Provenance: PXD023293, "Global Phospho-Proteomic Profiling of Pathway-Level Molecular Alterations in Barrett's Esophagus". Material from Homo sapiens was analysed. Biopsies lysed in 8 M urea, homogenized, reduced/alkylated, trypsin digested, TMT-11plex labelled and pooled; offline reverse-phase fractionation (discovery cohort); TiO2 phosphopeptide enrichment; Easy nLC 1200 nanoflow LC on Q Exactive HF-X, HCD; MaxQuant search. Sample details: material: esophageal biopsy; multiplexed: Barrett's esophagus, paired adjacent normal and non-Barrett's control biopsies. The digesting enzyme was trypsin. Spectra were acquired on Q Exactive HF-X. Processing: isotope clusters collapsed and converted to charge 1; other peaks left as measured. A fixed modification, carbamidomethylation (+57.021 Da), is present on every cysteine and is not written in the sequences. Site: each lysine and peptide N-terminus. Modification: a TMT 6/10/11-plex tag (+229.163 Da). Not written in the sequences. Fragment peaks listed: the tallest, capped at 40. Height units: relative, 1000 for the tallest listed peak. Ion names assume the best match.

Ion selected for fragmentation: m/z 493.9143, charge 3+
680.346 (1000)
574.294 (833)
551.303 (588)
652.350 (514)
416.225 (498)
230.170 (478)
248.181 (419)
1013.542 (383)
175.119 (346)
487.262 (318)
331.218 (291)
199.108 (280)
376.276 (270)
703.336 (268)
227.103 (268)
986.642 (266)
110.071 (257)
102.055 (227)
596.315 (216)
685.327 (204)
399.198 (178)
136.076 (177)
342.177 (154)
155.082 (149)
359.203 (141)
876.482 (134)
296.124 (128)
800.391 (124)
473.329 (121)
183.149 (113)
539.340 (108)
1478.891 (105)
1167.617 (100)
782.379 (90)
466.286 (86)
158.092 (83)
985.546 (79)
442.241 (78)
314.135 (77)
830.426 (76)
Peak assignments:
175.119 → y(1)
359.203 → y(3)
416.225 → y(4)
487.262 → y(5)
574.294 → y(6)
703.336 → y(7)
800.391 → y(8)
331.218 → b(1)
551.303 → b(3)
680.346 → b(4)
158.092 → y(1)-NH3
342.177 → y(3)-NH3
399.198 → y(4)-NH3
685.327 → y(7)-H2O
782.379 → y(8)-H2O
466.286 → a(2)
652.350 → a(4)
155.082 → internal GP
199.108 → internal EP-CO
227.103 → internal EP
296.124 → internal PES-H2O
314.135 → internal PES
102.055 → imm. E
136.076 → imm. Y
230.170 → tag ion
Proposed peptides:
1) TYGEPESAGPSR, 0.99
Theoretical neutral mass: 1478.7204 Da
Mass error: +0.4 ppm
Share of listed intensity explained: 73%
Backbone bonds with an ion: 9 of 11
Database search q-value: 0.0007
Stretches of unproven order: Y2-G3, P10-S11